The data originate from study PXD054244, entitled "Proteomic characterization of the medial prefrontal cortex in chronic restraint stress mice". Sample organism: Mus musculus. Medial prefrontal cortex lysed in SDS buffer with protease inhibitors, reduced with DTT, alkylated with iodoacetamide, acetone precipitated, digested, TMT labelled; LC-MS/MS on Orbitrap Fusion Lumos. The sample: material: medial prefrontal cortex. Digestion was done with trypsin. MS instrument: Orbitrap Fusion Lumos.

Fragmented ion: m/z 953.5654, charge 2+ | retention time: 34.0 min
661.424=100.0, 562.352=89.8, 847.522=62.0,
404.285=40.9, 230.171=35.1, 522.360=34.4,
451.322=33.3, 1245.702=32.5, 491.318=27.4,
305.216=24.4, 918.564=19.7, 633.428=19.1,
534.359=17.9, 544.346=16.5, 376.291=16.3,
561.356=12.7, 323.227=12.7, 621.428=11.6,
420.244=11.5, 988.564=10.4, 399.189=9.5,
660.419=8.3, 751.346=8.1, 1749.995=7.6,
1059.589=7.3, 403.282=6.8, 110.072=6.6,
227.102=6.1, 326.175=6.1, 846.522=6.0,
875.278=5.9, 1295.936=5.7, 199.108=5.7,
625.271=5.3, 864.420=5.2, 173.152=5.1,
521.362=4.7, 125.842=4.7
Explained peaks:
451.322	y1
522.360	y2
621.428	y3
847.522	y5
918.564	y6
1245.702	y9
404.285	b1
491.318	b2
562.352	b3
661.424	b4
988.564	b7
544.346	b3-H2O
376.291	a1
534.359	a3
633.428	a4
199.108	int PT
227.102	int PE
326.175	int PEV
399.189	int PTEA
305.216	cleaved tag
Match: [TMTpro]-VSAVPTEAPEVAK[TMTpro] - 99%
Elemental formula: C73[13C]14H146N16[15N]4O26 | Monoisotopic mass: 1905.1068 Da | Cleavages seen: 9 of 12 | Organism: Mus musculus | Measured neutral mass: 1905.116 Da